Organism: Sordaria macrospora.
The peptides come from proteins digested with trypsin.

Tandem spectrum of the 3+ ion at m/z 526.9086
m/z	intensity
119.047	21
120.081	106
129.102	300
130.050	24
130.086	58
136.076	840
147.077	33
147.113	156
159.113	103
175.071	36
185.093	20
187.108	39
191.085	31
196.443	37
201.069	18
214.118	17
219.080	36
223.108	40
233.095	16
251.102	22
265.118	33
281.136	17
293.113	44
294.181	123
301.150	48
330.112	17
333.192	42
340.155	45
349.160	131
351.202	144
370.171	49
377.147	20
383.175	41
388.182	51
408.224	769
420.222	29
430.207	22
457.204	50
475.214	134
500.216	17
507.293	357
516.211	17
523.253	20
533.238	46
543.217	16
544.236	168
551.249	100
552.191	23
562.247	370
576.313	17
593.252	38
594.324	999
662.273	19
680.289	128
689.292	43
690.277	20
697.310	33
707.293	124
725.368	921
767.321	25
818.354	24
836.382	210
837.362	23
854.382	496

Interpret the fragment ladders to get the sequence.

Precursor at m/z 526.9086 and 3+, hence neutral mass 1577.704 Da.

y series (read from the C-terminus; start 19.018, water plus a proton):
y1 147.113: +128.095 = K
y2 294.181: +147.068 = F
y3 351.202: +57.021 = G
y4 408.224: +57.022 = G
y5 507.293: +99.069 = V
y6 594.324: +87.031 = S
y7 725.368: +131.044 = M
Remainder from the last y ion to MH+: 853.34 = residues left unassigned

b ladder, read from the N-terminal end, beginning with a proton (1.007):
b2 175.071: +174.064 = a mass that would fit S + S
b(n) 475.214: +300.143 = residues left unassigned
b(n) 562.247: +87.033 = S

From b 562.247, y 725.368 and the neutral mass: 292.10 = possibly E + Y

Together the steps give <174.064><300.143>S<292.10>MSVGGFK, with each open stretch written as its mass.

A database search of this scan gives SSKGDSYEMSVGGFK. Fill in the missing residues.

174.064: SS, 174.064 by calculation
300.143: KGD, 300.143 by calculation
292.10: YE, 292.106 by calculation
The peptide's calculated mass is 1577.703 Da.

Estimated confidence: 99%
Peaks accounted for: {"594.324": "y6", "725.368": "y7", "136.076": "imm Y", "408.224": "y4", "562.247": "b6", "507.293": "y5", "129.102": "y1-H2O", "544.236": "b6-H2O", "147.113": "y1", "351.202": "y3", "475.214": "b5", "707.293": "b7-H2O", "294.181": "y2", "120.081": "imm F", "159.113": "int. SV-CO", "130.086": "y1-NH3", "388.182": "int. SKGD", "457.204": "b5-H2O", "301.150": "int. KGD", "293.113": "int. YE", "333.192": "y3-H2O", "223.108": "int. SY-CO", "187.108": "int. SV", "175.071": "b2", "219.080": "int. MS", "147.077": "a2", "265.118": "int. YE-CO", "191.085": "int. MS-CO", "251.102": "int. SY", "201.069": "int. MS-H2O", "214.118": "int. VGG", "576.313": "y6-H2O"}